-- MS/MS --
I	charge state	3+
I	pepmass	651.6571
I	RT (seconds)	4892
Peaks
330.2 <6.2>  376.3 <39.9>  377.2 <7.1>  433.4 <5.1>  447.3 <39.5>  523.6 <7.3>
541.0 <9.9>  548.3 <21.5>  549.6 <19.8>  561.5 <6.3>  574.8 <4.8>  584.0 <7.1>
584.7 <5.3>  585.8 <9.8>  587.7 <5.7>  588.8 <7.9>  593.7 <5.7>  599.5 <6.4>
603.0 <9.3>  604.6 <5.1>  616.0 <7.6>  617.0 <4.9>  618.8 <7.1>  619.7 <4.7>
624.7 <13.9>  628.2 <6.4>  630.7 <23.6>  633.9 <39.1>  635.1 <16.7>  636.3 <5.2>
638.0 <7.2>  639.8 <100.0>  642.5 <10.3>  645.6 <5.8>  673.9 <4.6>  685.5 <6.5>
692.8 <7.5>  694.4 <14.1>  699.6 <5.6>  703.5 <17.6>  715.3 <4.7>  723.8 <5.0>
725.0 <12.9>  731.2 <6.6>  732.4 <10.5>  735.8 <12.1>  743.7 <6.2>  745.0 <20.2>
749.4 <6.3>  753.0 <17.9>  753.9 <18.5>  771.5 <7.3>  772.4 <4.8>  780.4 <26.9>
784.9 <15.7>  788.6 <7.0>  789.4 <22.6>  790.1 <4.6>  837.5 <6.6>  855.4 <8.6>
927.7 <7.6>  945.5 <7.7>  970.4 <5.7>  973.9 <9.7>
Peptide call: ESHSPFGLDSFNSTAK(+229.16) - 99%
Monoisotopic mass: 1951.9479 Da; Mass error: +0.8 ppm; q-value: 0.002; Neutral mass: 1951.949 Da; Order not fixed by the main ion series: E1-L8, S10-F11, N12-S13
Assigned peaks: 376.3 [y1]; 377.2 [y1 isotope]; 447.3 [y2]; 548.3 [y3]; 549.6 [y8^2]; 635.1 [y10^2 or y4]; 694.4 [b13-H2O^2]; 703.5 [b13^2]; 732.4 [y5-NH3]; 745.0 [b14-H2O^2]; 749.4 [y5]; 753.9 [b14^2]; 780.4 [b15-H2O^2]; 789.4 [b15^2]; 855.4 [b8]; 970.4 [b9]

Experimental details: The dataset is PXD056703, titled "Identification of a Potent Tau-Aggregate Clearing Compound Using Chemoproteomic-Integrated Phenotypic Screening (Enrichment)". The sample is from Homo sapiens. The sample: strain: SH-SY5Y; material: cell lysate; extract: streptavidin enrichment of probe-labelled proteins. Digest: trypsin. Fragmentation by CID; spectra measured on Orbitrap Fusion Lumos. Fragment m/z values are accurate only to about 0.5.